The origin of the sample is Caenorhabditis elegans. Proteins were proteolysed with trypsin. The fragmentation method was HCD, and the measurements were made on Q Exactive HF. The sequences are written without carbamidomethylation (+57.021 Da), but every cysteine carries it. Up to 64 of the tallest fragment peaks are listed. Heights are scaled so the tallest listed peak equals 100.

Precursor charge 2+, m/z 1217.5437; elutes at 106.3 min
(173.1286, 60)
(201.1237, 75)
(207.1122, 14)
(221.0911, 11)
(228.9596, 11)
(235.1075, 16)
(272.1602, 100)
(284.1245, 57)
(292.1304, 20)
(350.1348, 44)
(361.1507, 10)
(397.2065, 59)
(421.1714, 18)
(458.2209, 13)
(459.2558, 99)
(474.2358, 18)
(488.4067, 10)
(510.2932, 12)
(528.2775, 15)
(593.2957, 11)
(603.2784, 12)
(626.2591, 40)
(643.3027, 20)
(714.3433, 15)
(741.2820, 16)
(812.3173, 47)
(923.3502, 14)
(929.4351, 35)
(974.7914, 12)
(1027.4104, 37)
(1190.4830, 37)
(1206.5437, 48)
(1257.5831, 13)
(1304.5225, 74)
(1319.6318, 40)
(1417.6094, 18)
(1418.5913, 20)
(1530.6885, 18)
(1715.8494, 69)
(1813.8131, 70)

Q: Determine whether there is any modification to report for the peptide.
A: Yes, it carries phosphorylation on S18.

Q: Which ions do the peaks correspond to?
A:
459.2558: y4
626.2591: y5
741.2820: y6
812.3173: y7
1027.4104: y9
1190.4830: y10
1304.5225: y11
1417.6094: y12
1530.6885: y13
1813.8131: y16
201.1237: b2
272.1602: b3
528.2775: y5-H3PO4
643.3027: y6-H3PO4
714.3433: y7-H3PO4
923.3502: y8-NH3
929.4351: y9-H3PO4
1206.5437: y11-H3PO4
1319.6318: y12-H3PO4
1715.8494: y16-H3PO4
474.2358: b5-H2O
603.2784: b6-H2O
173.1286: a2
207.1122: int(AY-CO)
221.0911: int(YG)
235.1075: int(AY)
284.1245: int(GEP)
292.1304: int(AYG)
350.1348: int(YGE)
397.2065: int(PDAL)
421.1714: int(AYGE)
510.2932: int(PDALI)

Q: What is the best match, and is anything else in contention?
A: SIAYGEPDALINYSQADS[+79.9663]PSQK (prob. 95%)

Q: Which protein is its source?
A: AO13 ankyrin (unc-44, Q17343), residues 1579 to 1600.

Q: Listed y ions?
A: y4, y5, y6, y7, y9, y10, y11, y12, y13 and y16.

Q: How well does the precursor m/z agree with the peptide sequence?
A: Computed m/z 1217.5441, giving -0.4 ppm error.

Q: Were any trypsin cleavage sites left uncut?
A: Zero.